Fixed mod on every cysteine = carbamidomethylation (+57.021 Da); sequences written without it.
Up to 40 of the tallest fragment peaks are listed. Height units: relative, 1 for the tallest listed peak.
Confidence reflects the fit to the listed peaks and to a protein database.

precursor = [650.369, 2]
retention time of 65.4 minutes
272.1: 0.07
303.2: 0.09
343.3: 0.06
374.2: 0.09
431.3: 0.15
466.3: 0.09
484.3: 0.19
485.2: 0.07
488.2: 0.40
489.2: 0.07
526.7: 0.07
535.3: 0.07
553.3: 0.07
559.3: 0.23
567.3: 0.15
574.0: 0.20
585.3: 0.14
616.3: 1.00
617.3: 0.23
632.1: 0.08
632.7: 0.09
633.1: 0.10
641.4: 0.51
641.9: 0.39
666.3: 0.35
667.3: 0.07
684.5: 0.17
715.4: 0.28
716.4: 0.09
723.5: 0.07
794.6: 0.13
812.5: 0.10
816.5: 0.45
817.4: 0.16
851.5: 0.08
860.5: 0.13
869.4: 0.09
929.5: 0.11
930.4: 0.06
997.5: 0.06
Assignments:
y8: 616.3
prec-H2O++: 641.4
y10: 816.5
y6: 488.2
y9: 715.4
y7: 559.3
y8 13C: 617.3
b5: 484.3
b7: 684.5
y10 13C: 817.4
b6-H2O: 567.3
y5: 431.3
b6: 585.3
b9-H2O: 794.6
y11: 929.5
b9: 812.5
y3: 303.2
b5-H2O: 466.3
y4: 374.2
y9 13C: 716.4
b10-H2O: 851.5
b5 13C: 485.2
y6 13C: 489.2
b8-H2O: 723.5
y11 13C: 930.4
a4: 343.3
b12: 997.5
Candidate: VGTLLTVGAGGAAGR [near certain]
Elemental formula: C55H98N18O18
Calculated monoisotopic mass: 1298.7306 Da
Bond coverage: 9 of 14
From protein: Uncharacterized protein (AB1Y20_018170, A0AB34JN93)
Residues: 118-132
Protein's organism: Prymnesium parvum

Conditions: Derived from Prymnesium parvum. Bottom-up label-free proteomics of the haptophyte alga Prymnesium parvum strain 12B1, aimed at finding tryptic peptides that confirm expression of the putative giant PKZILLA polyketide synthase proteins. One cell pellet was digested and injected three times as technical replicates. The protease here was trypsin. Instrument and fragmentation method: Orbitrap Fusion, CID. Expect fragment mass errors of up to 0.5 m/z.